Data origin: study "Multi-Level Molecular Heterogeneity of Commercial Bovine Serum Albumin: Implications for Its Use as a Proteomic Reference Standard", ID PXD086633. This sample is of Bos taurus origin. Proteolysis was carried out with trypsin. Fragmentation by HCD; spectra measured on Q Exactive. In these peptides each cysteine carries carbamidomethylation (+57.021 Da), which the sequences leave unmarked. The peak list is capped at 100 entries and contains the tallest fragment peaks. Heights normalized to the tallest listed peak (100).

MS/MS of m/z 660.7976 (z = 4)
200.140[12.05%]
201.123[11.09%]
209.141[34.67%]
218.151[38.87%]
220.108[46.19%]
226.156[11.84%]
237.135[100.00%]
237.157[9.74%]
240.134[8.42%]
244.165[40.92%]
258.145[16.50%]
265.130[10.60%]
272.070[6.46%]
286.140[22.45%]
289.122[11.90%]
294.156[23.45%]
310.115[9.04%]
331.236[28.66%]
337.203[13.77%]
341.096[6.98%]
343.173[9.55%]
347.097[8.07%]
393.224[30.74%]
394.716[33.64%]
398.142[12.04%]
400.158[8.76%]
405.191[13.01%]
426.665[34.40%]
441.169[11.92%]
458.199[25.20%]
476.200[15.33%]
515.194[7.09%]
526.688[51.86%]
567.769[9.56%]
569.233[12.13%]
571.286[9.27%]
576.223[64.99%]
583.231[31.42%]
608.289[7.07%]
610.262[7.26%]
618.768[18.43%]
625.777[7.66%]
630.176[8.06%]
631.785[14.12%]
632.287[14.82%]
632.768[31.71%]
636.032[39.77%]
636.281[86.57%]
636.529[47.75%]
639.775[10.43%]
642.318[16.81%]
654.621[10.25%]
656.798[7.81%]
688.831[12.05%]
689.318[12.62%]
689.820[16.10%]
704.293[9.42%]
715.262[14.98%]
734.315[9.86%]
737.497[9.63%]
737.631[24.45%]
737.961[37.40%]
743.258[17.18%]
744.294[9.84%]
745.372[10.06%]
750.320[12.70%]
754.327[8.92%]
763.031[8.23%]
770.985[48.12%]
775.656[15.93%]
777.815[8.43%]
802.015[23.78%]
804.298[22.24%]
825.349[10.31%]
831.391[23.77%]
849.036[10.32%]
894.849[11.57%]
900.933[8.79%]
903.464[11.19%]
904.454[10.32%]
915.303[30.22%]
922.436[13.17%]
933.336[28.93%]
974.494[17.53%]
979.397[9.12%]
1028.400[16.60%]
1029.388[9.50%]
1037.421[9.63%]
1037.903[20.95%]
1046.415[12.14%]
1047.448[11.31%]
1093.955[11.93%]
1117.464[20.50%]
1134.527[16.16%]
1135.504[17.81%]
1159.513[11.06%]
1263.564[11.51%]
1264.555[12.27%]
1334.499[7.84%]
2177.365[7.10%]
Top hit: VHK[Formyl]ECCHGDLLECADDRADLAK
Confidence: fairly high
Calculated mass: 2639.1527 Da; Precursor error: +3.3 ppm; Protein match: Albumin (ALB, P02769); Protein positions: 264-285; Organism: Bos taurus; Order not fixed by the main ion series: E4-H7, G8-D9, R17-D19, A21-K22
Marked peaks: y2 at 218.151; y3 at 331.236; y6++ at 337.203; y7++ at 394.716; y8 at 903.464; y9 at 974.494; y10 at 1134.527; y10++ at 567.769; y11 at 1263.564; y11++ at 632.287; y12++ at 688.831; y13++ at 745.372; y15++ at 831.391; y20+++ at 802.015; y21++++ at 636.032; b2 at 237.135; b3 at 393.224; b7 at 979.397; b9++ at 576.223; b10++ at 632.768; b11++ at 689.318; y2-H2O at 200.140; y2-NH3 at 201.123; a2 at 209.141; GDL internal at 286.140; HGD internal at 310.115; DRA internal at 343.173; ADDR internal at 458.199; HK[Formyl]EC internal at 583.231; y21++++ isotope at 636.281; y21++++ 2nd isotope at 636.529; b11++ isotope at 689.820